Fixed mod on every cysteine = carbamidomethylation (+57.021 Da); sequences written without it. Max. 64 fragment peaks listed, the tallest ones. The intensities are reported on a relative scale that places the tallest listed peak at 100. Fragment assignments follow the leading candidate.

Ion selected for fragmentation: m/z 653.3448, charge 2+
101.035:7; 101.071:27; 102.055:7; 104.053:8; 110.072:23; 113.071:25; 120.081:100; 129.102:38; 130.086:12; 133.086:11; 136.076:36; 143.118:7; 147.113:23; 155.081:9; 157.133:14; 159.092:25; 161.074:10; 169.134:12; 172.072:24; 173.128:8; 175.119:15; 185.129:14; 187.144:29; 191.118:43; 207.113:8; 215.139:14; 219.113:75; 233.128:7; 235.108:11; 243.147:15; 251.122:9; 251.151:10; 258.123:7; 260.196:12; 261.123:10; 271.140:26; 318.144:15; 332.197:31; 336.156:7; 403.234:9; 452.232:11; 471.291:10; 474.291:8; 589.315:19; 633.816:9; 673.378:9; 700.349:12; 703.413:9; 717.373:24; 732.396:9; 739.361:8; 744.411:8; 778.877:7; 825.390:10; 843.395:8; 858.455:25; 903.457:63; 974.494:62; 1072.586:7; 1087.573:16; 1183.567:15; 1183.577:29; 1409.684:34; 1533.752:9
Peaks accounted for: 147.11: y_1, 260.20: y_2, 474.29: y_4, 903.46: y_7, 452.23: y_7²⁺, 974.49: y_8, 1087.57: y_9, 219.11: b_2, 332.20: b_3, 403.23: b_4, 589.32: b_5, 717.37: b_6, 129.10: y_1-H2O, 130.09: y_1-NH3, 700.35: b_6-NH3, 191.12: a_2, 157.13: int(AL-CO), 185.13: int(AL), 258.12: int(AW), 101.07: imm. Q, 120.08: imm. F, 159.09: imm. W
Ranked matches: {"FALAWQDDVIK": "99%"}
Mass error: -1.1 ppm | Matched intensity: 53% | Bonds covered: 8 of 10 | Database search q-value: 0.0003 | From protein: Aladin seven-bladed propeller domain-containing protein (NEMVEDRAFT_v1g183365, A7RYA9) | Residues: 171-181 | Precursor neutral mass: 1304.675 Da | Residues whose order the peaks leave open: F1-A2, D8-V9

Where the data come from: The origin of the sample is Nematostella vectensis. Peptides were produced with trypsin as the protease. The measurements were made on Q Exactive. The software merged each recognised isotope cluster into one peak at charge 1.